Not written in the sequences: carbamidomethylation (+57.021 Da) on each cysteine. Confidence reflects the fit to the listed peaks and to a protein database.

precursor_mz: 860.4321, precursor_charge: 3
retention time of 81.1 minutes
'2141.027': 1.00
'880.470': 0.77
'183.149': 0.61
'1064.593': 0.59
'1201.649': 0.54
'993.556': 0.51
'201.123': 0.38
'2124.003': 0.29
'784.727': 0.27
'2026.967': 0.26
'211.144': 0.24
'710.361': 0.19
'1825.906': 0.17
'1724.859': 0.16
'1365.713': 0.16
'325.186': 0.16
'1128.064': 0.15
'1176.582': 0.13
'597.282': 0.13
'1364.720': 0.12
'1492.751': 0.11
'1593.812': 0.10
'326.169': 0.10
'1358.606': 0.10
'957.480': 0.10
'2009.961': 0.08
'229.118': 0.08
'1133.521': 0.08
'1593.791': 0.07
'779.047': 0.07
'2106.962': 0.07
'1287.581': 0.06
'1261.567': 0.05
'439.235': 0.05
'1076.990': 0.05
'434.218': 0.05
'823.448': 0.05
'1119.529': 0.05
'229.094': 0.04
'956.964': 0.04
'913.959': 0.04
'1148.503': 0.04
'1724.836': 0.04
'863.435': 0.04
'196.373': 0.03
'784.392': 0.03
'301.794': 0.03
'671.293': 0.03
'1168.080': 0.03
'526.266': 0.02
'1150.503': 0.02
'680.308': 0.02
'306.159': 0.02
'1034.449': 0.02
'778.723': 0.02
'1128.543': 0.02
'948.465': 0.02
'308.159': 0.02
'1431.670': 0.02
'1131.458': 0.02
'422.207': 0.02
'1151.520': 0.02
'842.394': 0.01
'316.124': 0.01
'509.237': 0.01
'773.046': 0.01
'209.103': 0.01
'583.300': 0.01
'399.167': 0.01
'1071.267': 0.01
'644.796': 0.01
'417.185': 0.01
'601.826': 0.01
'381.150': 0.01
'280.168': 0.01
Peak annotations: y2 +MR (306.16), y3 +Q (434.22), y4 +Y (597.28), y5 +L (710.36), y6 +L (823.45), y7 +G (880.47), y8 +I (993.56), y9 +A (1064.59), y10 +H (1201.65), y11 +Y (1364.72), y13 +TQ (1593.81), y14 +M (1724.86), y15 +T (1825.91), y16^2 +S (956.96), y17 +N (2026.97), y18 +N (2141.03), y20^3 +PI (784.39), b2 +DL (229.12), b3 +P (326.17), y3-17 (417.19), y3-17^2 (209.10), y7-17 (863.44), y16-17^2 (948.47), y17-17 (2009.96), y18-17 (2124.00), b3-18 (308.16), a2 (201.12), LP-28 internal (183.15), LP internal (211.14), NN internal (229.09), NNS internal (316.12), PIN internal (325.19), y11+i (1365.71)
What it could be: {"DLPINNSTMTQYHAIGLLYQMR": "firm"}
Elemental formula: C113H179N31O34S2
Calculated monoisotopic mass: 2578.2672 Da
Intensity explained: 78%
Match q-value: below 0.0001
Precursor neutral mass: 2578.274 Da
Residues whose order the peaks leave open: D1-L2, T10-Q11, M21-R22

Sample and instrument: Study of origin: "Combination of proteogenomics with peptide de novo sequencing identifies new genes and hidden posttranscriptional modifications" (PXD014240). The sample material stems from Sordaria macrospora. Conditions of this sample: strain: R19027 (wild type); genotype: wild type; genome: PRJNA391581; material: mycelium; time: 7 days; medium: BMM liquid medium; method: trypsin digestion, pH 8. The digestion used trypsin.